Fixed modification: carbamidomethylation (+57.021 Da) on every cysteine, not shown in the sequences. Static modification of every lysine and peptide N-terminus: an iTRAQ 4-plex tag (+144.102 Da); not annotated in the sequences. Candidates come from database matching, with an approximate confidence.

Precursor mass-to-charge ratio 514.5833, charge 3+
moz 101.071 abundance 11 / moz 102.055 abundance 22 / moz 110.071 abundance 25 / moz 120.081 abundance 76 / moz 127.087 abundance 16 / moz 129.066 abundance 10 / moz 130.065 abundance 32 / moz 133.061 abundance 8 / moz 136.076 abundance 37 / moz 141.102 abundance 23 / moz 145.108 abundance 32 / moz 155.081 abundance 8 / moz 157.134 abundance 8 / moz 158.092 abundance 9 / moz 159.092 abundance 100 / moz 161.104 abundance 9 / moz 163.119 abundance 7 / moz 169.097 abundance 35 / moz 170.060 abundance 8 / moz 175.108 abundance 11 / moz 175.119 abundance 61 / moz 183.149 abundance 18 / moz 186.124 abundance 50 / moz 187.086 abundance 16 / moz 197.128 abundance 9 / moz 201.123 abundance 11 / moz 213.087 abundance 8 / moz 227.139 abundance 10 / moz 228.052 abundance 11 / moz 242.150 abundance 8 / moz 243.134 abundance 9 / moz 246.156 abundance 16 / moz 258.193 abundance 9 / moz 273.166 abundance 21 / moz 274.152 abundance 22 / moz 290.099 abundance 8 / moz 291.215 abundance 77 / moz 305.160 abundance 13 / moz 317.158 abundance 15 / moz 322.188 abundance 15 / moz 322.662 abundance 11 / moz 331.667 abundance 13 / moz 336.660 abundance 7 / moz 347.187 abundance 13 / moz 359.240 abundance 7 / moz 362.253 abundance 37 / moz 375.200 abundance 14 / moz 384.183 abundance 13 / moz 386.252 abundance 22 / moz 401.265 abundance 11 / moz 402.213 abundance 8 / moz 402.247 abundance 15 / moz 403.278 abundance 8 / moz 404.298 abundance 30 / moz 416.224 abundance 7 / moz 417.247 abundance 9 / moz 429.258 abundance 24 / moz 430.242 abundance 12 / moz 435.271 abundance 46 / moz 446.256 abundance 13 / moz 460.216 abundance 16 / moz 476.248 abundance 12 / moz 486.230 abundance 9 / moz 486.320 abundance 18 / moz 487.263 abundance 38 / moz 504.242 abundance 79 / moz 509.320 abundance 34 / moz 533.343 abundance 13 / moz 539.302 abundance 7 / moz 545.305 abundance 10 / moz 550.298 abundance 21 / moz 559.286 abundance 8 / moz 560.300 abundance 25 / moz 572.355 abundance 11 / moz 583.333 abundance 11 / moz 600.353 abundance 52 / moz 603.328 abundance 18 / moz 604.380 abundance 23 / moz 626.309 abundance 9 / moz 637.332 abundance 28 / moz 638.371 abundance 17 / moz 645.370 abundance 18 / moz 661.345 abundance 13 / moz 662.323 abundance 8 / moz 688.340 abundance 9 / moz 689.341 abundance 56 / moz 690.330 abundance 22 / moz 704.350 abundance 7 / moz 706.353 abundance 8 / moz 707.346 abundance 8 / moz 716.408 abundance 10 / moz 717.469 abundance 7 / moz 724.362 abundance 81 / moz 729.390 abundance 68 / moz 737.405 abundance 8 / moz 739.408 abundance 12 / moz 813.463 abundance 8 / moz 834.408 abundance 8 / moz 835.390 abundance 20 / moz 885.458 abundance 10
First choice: ETEWQSSDLFR
Match confidence: 0.99
Alternative assignments: nothing close
Chemical formula: C65[13C]3H100N17[15N]O23 | Mass error: +0.1 ppm | Matched intensity: 35% | Cleavages seen: 9 of 10 | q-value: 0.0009 | From protein: Coiled-coil domain containing 180 (Ccdc180, J3QNE4) | Measured neutral mass: 1540.728 Da | Residues whose order the peaks leave open: W4-Q5
Annotated peaks: 175.12 -> y1, 322.19 -> y2, 435.27 -> y3, 550.30 -> y4, 637.33 -> y5, 724.36 -> y6, 274.15 -> b1, 375.20 -> b2, 504.24 -> b3, 158.09 -> y1-NH3, 305.16 -> y2-NH3, 706.35 -> y6-H2O, 834.41 -> y7-H2O, 835.39 -> y7-NH3, 486.23 -> b3-H2O, 246.16 -> a1, 476.25 -> a3, 290.10 -> internal-SSD, 101.07 -> imm Q, 102.06 -> imm E, 120.08 -> imm F, 159.09 -> imm W, 145.11 -> intact tag

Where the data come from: Derived from Mus musculus. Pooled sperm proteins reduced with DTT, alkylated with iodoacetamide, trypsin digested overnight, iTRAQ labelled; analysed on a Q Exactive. Experimental condition: material: sperm; itraq mix: Cmtm4 knockout and wild type. Proteolysis: trypsin. These spectra were measured on Q Exactive.